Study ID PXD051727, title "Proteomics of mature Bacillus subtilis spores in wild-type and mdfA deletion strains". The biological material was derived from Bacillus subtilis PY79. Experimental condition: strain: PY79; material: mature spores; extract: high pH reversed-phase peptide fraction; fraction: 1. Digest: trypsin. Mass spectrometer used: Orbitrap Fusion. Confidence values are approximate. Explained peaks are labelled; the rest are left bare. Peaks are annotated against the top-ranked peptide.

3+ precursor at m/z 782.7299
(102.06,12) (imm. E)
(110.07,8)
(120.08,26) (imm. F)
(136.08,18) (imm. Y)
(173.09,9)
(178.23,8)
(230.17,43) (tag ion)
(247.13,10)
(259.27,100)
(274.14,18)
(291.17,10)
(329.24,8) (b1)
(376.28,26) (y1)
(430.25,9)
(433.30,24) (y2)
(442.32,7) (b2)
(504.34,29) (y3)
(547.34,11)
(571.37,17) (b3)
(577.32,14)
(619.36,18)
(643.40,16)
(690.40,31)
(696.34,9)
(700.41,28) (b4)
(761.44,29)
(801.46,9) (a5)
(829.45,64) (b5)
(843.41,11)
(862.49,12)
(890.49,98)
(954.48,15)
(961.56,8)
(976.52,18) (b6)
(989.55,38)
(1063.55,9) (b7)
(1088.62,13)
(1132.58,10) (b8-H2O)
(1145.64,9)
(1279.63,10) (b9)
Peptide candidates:
1. [TMT6plex]-VLEEEFSSELGDYNAGK[TMT6plex] with an M+1 precursor, fairly high
PTMs: a TMT 6/10/11-plex tag on the N-terminus and a TMT 6/10/11-plex tag on K17 | Molecular formula: C98[13C]8H163N21[15N]2O36 | Explained intensity: 42% | Stretches of unproven order: S8-E9, L10-N14